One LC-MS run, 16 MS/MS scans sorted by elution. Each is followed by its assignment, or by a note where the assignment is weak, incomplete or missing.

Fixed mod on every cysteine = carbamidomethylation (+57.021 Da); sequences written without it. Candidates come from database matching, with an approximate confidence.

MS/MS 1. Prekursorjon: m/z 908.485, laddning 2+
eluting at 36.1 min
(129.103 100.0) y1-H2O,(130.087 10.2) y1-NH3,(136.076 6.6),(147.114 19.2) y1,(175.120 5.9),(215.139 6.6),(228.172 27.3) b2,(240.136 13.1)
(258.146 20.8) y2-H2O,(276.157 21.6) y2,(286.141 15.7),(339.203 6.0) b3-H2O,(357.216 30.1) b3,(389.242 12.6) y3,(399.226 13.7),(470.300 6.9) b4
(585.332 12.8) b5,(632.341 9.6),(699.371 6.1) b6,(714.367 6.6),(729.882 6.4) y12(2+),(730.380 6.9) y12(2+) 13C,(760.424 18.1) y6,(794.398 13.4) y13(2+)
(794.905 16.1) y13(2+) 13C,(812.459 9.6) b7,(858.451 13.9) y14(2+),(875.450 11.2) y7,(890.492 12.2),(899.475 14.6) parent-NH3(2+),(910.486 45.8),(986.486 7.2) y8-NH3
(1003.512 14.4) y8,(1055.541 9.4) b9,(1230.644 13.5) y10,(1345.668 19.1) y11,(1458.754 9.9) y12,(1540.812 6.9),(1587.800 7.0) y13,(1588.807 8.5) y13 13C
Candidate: VKEIDNIQDKNEIEK via the M+1 peak
Probability: 99%

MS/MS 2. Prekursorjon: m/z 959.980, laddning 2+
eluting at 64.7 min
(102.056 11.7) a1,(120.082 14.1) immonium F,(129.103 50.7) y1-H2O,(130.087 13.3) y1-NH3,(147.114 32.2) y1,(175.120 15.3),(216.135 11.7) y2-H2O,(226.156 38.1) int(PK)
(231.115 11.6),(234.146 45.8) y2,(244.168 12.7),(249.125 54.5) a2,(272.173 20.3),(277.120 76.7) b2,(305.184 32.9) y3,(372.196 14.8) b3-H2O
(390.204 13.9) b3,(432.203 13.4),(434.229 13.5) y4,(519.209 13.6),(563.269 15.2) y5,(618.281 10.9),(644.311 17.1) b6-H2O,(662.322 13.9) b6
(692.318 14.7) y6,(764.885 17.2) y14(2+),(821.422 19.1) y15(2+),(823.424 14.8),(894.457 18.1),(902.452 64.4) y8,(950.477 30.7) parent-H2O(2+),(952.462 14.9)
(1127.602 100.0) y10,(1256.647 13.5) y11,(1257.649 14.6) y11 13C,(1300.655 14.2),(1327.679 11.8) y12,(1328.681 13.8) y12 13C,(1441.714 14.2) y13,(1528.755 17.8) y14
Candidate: EFLSNAEPKPIEEEASK via the M+1 peak
Probability: 99%

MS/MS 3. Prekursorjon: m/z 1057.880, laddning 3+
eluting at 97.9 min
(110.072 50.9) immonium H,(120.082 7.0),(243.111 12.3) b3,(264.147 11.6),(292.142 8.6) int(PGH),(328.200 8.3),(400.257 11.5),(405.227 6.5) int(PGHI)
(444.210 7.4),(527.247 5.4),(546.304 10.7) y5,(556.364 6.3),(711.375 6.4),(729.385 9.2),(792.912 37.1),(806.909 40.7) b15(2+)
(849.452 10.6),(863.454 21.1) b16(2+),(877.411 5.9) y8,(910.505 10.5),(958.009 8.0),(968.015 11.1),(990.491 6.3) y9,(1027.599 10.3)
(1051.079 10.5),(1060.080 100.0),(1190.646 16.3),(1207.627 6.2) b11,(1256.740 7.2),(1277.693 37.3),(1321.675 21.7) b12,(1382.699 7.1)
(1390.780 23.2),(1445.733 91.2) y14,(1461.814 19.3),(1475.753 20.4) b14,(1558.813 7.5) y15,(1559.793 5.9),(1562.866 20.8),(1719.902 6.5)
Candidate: AGNIPERPCIVNPGHIPSASILSEDVNGTR via the M+1 peak
Probability: 90%

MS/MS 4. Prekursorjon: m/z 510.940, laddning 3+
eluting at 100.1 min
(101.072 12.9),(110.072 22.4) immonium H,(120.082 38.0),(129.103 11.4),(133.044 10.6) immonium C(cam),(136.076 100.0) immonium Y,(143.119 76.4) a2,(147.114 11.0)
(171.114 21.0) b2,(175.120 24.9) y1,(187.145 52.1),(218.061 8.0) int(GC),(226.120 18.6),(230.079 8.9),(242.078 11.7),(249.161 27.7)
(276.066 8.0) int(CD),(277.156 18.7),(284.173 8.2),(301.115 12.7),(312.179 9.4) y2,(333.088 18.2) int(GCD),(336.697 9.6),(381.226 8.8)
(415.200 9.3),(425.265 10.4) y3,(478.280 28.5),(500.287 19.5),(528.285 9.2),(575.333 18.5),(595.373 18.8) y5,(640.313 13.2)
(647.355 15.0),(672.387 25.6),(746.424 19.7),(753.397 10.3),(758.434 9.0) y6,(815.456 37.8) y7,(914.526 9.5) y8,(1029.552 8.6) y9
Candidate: GILGCDVGYGLLHR via the M+1 peak
Probability: 99%

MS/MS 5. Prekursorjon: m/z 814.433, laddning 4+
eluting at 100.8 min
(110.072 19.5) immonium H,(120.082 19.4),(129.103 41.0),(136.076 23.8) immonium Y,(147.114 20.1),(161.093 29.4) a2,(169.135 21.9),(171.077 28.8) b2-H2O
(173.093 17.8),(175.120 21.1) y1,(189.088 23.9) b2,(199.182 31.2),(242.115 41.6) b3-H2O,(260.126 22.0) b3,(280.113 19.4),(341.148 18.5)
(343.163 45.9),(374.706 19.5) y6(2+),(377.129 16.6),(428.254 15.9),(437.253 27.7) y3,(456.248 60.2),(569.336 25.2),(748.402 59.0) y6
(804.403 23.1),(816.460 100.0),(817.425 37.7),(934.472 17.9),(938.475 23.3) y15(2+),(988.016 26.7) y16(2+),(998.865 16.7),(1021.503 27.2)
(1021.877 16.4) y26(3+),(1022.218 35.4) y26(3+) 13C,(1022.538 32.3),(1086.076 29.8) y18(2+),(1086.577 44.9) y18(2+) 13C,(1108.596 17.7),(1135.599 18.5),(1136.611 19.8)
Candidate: TSALSQHIDKPVVEEIRETQELPVDYVR via the M+3 peak
Probability: 85%
Could also be: TSALSQ(deam)HIDKPVVEEIRETQELPVDYVR via the M+2 peak, 5%

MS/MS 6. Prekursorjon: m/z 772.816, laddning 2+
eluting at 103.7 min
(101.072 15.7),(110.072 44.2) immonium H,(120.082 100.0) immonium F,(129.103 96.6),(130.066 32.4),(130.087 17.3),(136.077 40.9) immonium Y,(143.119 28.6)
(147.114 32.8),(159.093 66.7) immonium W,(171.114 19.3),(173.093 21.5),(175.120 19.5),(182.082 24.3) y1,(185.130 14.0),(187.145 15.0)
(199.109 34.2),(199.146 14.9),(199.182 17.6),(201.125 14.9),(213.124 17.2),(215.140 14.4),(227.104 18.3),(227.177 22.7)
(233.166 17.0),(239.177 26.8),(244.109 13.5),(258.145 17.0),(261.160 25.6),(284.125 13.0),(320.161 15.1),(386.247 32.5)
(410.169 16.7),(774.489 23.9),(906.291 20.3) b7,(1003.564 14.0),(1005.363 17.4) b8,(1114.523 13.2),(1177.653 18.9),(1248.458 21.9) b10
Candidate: FCHGCEDVWGIY via the M+2 peak
Probability: 65%

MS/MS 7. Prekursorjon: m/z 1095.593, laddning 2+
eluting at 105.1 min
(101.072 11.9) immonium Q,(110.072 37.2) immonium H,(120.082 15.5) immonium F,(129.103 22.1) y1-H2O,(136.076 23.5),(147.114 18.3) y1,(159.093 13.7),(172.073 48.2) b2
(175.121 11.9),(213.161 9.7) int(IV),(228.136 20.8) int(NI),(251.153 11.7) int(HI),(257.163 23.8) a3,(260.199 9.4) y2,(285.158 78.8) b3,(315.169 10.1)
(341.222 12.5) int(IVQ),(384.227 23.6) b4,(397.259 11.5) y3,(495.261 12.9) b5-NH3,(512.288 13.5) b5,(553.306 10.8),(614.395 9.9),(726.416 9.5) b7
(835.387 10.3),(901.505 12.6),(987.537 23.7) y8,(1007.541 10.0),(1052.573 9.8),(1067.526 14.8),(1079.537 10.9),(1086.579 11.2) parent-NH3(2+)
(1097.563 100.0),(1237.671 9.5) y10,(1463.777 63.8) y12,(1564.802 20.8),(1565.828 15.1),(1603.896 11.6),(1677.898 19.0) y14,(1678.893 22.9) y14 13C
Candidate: GNIVQLTPEHISFLNEHLK via the M+1 peak
Probability: 99%

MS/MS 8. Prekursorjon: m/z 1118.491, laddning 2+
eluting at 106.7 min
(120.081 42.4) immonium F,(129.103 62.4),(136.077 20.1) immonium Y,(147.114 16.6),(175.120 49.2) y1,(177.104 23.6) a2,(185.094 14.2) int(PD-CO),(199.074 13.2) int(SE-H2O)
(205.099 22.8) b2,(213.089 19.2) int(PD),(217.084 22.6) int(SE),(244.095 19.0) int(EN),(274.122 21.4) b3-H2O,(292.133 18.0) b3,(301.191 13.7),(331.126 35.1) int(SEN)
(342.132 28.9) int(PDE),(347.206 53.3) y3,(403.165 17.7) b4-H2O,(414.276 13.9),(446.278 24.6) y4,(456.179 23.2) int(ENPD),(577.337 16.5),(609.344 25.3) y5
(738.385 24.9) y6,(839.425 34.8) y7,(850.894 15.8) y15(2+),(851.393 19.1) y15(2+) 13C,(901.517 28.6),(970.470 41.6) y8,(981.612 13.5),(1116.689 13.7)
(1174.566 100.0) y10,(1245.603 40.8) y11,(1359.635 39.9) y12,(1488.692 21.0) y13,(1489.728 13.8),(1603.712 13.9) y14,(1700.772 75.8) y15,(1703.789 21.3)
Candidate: GFSENPDENAGFMTEYVATR via the M+1 peak
Probability: 95%

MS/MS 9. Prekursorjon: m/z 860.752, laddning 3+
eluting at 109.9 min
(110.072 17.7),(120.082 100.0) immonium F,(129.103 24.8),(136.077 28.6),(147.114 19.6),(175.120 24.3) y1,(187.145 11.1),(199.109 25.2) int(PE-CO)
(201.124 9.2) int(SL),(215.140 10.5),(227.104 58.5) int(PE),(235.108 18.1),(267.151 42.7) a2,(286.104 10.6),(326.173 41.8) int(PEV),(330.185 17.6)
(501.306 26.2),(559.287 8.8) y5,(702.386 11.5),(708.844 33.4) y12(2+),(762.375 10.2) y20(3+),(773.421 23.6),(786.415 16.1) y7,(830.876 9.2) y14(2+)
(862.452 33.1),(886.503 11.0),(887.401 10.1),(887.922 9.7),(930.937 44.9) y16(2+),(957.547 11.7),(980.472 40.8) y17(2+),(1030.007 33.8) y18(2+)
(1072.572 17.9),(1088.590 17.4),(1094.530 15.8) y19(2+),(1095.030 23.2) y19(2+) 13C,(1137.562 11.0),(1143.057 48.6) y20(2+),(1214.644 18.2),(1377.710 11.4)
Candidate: FFPEVVSLEDTREEDNISPAER via the M+1 peak
Probability: 99%

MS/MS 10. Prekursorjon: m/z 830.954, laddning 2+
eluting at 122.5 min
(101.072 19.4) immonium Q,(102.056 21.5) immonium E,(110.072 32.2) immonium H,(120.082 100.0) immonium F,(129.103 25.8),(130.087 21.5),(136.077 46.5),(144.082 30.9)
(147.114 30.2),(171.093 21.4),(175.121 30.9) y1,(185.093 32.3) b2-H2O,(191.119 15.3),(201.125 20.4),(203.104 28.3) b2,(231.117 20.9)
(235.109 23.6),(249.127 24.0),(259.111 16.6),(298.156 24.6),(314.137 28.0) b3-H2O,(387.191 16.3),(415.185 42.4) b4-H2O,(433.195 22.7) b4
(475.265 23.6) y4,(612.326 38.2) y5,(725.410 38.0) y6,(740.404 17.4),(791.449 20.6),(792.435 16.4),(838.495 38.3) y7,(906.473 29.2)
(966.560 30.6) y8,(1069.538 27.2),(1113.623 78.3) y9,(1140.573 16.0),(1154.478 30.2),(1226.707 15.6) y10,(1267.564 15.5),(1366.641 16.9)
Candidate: TTETIFQLIHQATR via the M+2 peak
Probability: 99%

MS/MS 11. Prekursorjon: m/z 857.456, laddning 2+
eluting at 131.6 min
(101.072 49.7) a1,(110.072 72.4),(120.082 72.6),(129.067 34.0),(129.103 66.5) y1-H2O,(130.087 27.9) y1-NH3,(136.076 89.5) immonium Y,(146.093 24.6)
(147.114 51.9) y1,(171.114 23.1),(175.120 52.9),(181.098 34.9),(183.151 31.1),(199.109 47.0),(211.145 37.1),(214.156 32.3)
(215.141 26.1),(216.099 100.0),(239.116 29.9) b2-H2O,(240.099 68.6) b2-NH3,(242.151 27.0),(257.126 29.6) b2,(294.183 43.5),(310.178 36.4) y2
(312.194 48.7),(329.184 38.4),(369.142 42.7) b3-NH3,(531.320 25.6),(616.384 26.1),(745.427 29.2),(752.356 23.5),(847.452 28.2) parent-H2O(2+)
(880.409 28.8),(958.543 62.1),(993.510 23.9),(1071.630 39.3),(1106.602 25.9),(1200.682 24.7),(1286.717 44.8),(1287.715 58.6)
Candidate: QQEYGVQILTELYK via the M+2 peak
Probability: 50%

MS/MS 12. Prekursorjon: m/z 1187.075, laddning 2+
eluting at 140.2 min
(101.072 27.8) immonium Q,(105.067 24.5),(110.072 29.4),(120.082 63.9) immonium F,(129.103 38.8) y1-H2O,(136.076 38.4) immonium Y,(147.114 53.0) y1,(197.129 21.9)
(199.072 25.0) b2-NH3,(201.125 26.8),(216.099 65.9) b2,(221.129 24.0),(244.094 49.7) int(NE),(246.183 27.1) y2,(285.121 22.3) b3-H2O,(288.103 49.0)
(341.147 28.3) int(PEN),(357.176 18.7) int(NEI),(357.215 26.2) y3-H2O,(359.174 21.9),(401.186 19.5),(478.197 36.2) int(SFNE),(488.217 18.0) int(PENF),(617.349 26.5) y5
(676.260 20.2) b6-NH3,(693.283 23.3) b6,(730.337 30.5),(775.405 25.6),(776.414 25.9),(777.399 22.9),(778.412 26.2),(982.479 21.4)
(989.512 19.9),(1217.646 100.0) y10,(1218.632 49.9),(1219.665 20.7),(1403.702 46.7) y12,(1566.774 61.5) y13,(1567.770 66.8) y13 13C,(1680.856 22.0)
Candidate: SQSFNEIYGEPENFLEIEVK via the M+1 peak
Probability: 90%

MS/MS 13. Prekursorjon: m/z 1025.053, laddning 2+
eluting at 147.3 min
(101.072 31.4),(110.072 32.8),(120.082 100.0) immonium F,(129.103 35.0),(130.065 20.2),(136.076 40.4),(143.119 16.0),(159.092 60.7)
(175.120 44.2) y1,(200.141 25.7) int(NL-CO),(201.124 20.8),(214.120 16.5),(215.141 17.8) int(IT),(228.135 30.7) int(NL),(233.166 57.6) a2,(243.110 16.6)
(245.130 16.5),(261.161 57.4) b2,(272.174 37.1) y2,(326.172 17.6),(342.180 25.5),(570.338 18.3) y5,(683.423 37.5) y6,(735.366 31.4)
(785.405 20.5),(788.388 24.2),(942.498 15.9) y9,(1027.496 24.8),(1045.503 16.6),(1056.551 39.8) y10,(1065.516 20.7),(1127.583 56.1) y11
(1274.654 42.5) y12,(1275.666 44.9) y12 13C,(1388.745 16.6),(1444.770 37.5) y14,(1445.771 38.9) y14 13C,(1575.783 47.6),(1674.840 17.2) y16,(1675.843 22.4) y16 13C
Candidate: FIITEGLFANSGDIANLPR via the M+1 peak
Probability: 99%

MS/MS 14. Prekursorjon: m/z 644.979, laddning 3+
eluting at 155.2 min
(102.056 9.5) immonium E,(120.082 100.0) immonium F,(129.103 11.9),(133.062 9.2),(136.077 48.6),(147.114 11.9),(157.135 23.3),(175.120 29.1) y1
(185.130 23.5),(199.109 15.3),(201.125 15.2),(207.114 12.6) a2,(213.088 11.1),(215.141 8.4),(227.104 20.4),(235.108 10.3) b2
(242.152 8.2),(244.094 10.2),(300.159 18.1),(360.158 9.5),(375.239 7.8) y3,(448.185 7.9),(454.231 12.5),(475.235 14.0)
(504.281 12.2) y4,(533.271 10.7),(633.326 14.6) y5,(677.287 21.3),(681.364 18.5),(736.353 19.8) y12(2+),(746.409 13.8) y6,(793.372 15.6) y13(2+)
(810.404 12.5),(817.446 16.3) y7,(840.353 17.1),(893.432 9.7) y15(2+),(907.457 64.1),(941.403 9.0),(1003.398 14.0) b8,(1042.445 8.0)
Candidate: FSINPFCDIALEESLR and a sodium ion in place of a proton (+21.982 Da), position not fixed by the fragments
Probability: 90%

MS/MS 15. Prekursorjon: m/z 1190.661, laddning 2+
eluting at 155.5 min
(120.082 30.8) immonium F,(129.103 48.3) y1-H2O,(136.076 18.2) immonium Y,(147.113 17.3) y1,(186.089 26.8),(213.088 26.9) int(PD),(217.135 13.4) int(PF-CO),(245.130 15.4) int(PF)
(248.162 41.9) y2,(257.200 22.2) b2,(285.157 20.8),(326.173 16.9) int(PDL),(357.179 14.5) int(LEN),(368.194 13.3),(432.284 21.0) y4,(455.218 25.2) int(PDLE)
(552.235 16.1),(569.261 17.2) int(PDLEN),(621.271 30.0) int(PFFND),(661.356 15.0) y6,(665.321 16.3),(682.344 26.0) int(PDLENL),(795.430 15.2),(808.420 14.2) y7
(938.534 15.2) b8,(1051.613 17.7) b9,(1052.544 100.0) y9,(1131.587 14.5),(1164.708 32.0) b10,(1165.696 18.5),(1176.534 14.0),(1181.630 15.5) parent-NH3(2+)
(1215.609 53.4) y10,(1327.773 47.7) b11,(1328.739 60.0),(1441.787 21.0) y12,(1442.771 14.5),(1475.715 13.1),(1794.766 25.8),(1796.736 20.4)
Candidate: KKPDLENLLLYPFFNDAITK via the M+1 peak
Probability: 99%

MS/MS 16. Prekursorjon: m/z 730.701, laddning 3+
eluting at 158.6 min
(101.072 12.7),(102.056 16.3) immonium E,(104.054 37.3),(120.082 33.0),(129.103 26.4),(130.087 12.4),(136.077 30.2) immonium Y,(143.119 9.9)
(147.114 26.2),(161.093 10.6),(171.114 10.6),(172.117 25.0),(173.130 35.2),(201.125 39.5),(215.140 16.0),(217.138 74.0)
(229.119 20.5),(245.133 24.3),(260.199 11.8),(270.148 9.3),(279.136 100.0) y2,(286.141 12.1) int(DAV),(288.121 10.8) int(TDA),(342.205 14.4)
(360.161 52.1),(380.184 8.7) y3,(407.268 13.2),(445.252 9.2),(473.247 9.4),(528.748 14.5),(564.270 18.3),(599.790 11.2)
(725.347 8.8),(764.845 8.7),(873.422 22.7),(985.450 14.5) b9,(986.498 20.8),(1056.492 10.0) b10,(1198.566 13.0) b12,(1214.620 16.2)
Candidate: IPDNVTSEEAAAITDAVLTPY
Probability: 90%

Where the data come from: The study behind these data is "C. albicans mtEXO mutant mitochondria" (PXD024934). The sample comes from Candida albicans. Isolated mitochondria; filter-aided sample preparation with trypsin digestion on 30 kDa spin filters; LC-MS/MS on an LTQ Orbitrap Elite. Experimental condition: material: isolated mitochondria; extract: FASP trypsin digest. The peptides result from digestion with trypsin. Fragment spectra were generated by HCD and measured on LTQ Orbitrap Elite.